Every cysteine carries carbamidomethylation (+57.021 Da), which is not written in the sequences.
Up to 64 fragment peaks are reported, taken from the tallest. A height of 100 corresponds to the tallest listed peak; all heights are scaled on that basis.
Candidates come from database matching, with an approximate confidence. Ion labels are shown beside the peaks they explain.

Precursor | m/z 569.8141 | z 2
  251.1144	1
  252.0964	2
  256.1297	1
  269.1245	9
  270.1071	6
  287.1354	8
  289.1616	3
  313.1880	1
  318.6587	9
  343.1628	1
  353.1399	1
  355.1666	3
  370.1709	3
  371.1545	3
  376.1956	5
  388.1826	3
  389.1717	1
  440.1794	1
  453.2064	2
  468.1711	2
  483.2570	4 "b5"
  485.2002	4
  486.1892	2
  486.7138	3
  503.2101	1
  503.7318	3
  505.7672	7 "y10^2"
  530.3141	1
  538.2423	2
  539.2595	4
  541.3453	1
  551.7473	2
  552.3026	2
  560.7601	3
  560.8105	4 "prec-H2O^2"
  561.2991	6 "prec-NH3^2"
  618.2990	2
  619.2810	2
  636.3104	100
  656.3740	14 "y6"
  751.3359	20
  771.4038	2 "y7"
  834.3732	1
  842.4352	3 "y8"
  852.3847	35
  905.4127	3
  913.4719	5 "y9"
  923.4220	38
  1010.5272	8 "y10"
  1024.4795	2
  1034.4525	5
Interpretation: KPAADPAVVDR
Posterior probability: 90%
Molecular formula: C49H83N15O16
Calculated mass: 1137.6142 Da
Error: -0.5 ppm
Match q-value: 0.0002
Precursor neutral mass: 1137.614 Da
Order not shown by the fragments: P6-R11
Further peaks fit a co-eluting peptide: NTATDPYSGGR, charge 2, m/z 569.76; its peaks: 287.1354 is b3; 289.1616 is y3; 376.1956 is y4; 388.1826 is b4; 503.2101 is b5; 539.2595 is y5; 636.3104 is y6; 751.3359 is y7; 852.3847 is y8; 923.4220 is y9

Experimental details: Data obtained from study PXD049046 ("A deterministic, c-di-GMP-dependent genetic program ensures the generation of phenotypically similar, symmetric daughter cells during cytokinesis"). Species: Myxococcus xanthus. Conditions of this sample: material: cells; treatment: biotin 100 µM and cephalexin 35 µg/ml; time: 4 h; medium: 1% CTT liquid medium; extract: streptavidin enrichment of biotinylated proteins, on-bead tryptic digest. The digest was prepared with trypsin. The instrument was Orbitrap Exploris 480, and the fragmentation method was HCD.